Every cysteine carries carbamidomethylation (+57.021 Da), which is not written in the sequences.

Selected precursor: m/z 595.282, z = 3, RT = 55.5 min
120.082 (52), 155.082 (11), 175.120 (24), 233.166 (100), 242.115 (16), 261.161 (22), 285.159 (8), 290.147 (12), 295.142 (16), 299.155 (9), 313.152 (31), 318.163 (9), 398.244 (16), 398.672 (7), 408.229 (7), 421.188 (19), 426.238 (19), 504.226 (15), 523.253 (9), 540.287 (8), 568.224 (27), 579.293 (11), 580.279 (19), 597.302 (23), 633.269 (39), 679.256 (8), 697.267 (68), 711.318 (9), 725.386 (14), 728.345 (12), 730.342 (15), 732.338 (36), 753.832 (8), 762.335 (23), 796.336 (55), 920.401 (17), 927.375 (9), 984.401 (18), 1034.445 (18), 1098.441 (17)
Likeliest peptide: FIPGSALNGMVEM[Oxidation]MDR, probability 0.90 / FIPGSALNGMVEMM[Oxidation]DR, probability 0.10
Calculated monoisotopic mass: 1782.8103 Da
Bonds covered: 10 of 15
Source protein: Isoleucine--tRNA ligase, mitochondrial (IARS2, Q9NSE4)
Position in protein: 501-516
Taxon: Homo sapiens
Peak identities for the first candidate:
120.082 52 imm(F)
155.082 11 int. PG
175.120 24 y1
233.166 100 a2
242.115 16 int. PGS
261.161 22 b2
285.159 8 int. LNG
290.147 12 y2
295.142 16 n/a
299.155 9 n/a
313.152 31 int. PGSA
318.163 9 n/a
398.244 16 n/a
398.672 7 y6²⁺
408.229 7 n/a
421.188 19 y3
426.238 19 int. PGSAL
504.226 15 y4-CH4SO
523.253 9 n/a
540.287 8 n/a
568.224 27 y4
579.293 11 n/a
580.279 19 n/a
597.302 23 n/a
633.269 39 y11-NH3²⁺
679.256 8 y5-H2O
697.267 68 y5
711.318 9 n/a
725.386 14 n/a
728.345 12 n/a
730.342 15 y14-CH4SO²⁺
732.338 36 y6-CH4SO
753.832 8 y14-NH3²⁺
762.335 23 y14²⁺
796.336 55 y6
920.401 17 y8-CH4SO
927.375 9 y7
984.401 18 y8
1034.445 18 y9-CH4SO
1098.441 17 y9

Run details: Sample: Homo sapiens. The protease here was trypsin. Acquired with HCD fragmentation.